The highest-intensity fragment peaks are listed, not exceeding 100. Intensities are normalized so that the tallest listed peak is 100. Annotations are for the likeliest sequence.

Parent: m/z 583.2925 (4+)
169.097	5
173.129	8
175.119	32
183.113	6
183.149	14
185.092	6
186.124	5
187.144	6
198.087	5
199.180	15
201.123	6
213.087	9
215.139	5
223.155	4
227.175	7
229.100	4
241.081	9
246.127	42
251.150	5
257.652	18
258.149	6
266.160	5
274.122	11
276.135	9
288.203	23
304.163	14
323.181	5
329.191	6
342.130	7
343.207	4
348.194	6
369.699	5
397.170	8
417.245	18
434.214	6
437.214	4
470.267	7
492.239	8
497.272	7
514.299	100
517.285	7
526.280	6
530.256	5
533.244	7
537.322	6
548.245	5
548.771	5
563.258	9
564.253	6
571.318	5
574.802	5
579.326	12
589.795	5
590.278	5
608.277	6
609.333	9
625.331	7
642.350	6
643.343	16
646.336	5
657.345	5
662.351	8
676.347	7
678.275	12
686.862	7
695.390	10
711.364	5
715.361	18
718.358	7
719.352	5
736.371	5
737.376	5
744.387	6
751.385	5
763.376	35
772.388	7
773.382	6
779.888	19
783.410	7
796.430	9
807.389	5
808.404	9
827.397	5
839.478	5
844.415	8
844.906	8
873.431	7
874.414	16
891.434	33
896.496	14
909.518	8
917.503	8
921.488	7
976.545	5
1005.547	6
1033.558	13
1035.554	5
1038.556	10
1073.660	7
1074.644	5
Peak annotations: 514.299 (y4); 175.119 (y1); 779.888 (b13(2+)); 257.652 (y4(2+)); 715.361 (b12(2+)); 417.245 (y3); 643.343 (y5); 874.414 (y15-18(2+)); 304.163 (y2); 896.496 (b7); 1033.558 (b8); 609.333 (b10(2+)); 844.415 (b14(2+)); 397.170 (PSPD internal); 625.331 (y5-18); 517.285 (b8(2+)); 772.388 (y6); 783.410 (b6); 342.130 (PDE internal); 497.272 (y4-17); 676.347 (b17(3+)); 434.214 (b3-18); 719.352 (b18(3+)); 323.181 (b2); 548.245 (y9-18(2+))
Top candidate: (+57.02)-HKELFALHPSPDEEEPIER (35%); else H(+57.02)KELFALHPSPDEEEPIER (15%); else HK(+57.02)ELFALHPSPDEEEPIER (15%); else HKE(+57.02)LFALHPSPDEEEPIER (5%); else another sequence or form (30%)
Measured neutral mass: 2329.141 Da

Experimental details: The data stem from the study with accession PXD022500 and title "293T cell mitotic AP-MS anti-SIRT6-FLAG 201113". Species: Homo sapiens. Sample conditions: strain: HEK293T; material: cells; treatment: paclitaxel (mitotic arrest); time: mitosis; medium: DMEM with 10% fetal bovine serum; extract: anti-FLAG immunoprecipitation, in-gel digest. Proteolysis was carried out with trypsin. Tandem mass spectra were obtained on Q Exactive HF by means of HCD fragmentation.